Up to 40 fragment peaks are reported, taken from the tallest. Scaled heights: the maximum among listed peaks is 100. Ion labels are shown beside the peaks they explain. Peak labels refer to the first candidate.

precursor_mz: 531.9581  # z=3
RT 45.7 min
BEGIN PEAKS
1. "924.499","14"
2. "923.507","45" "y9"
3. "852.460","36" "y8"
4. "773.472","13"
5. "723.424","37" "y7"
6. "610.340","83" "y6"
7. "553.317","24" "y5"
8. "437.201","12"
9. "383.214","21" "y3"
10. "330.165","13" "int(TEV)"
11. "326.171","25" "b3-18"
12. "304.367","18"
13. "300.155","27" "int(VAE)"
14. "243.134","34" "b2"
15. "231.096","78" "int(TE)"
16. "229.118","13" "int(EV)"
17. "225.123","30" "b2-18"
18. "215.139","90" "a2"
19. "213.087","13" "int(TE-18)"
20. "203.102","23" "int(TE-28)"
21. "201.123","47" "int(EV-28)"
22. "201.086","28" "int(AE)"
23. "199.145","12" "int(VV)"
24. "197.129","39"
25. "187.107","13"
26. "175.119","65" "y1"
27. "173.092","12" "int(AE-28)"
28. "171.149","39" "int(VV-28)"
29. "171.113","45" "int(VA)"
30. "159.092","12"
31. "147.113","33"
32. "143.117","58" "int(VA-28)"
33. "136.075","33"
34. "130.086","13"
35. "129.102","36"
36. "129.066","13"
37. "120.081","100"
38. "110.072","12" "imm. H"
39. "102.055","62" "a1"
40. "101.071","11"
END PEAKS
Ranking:
1) ELTEVVAELGGLAHR	99%
Mods: none | Precursor error: +0.2 ppm | Intensity explained: 73% | Bonds covered: 8 of 14 | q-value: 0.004 | Observed mass: 1592.852 Da | Order taken from the database: E1-L2, T3-V6, G11-L12, A13-H14

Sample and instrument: Taxon: Prorocentrum donghaiense. Conditions of this sample: material: cells (field phytoplankton); setting: coastal sea, dinoflagellate bloom area; extract: tryptic peptides, high-pH reversed-phase fraction. The digesting enzyme was trypsin. Fragmentation: HCD; instrument: Q Exactive HF.